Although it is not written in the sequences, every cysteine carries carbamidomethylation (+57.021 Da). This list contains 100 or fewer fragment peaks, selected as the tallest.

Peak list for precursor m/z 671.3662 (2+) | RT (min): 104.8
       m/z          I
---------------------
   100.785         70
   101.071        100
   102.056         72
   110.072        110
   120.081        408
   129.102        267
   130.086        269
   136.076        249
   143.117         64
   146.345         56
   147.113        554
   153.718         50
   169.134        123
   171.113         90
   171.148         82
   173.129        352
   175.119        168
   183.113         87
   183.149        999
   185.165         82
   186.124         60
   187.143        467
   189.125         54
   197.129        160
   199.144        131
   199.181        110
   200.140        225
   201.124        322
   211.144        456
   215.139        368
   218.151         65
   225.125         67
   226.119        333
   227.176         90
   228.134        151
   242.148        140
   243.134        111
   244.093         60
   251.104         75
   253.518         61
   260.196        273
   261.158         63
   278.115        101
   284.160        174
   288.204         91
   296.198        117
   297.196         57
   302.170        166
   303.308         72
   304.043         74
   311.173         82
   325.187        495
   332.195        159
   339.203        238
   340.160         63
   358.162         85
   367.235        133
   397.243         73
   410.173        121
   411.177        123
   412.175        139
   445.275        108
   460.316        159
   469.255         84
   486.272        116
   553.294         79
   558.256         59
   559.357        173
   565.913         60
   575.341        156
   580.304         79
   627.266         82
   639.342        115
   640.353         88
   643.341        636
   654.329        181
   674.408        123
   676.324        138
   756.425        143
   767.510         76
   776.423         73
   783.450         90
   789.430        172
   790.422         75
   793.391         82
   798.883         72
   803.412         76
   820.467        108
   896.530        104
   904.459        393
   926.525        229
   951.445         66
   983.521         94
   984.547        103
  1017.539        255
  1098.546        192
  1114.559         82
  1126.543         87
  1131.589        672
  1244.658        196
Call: PLNIDDVDSIIK
Probability correct: 0.99
Modifications: none
Calculated mass: 1340.7187 Da
Precursor error: -0.7 ppm
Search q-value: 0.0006
Precursor neutral mass: 1340.718 Da
What each peak is: y1-18 at 129.10 | y1-17 at 130.09 | y1 at 147.11 | a2 at 183.15 | b2 at 211.14 | y2 at 260.20 | a3 at 297.20 | b3 at 325.19 | y4 at 460.32 | b5 at 553.29 | y5 at 575.34 | y6 at 674.41 | y7 at 789.43 | y8 at 904.46 | b9-18 at 951.45 | y9 at 1017.54 | y10-17 at 1114.56 | y10 at 1131.59 | y11 at 1244.66

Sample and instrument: The protease here was trypsin. Ions fragmented via HCD.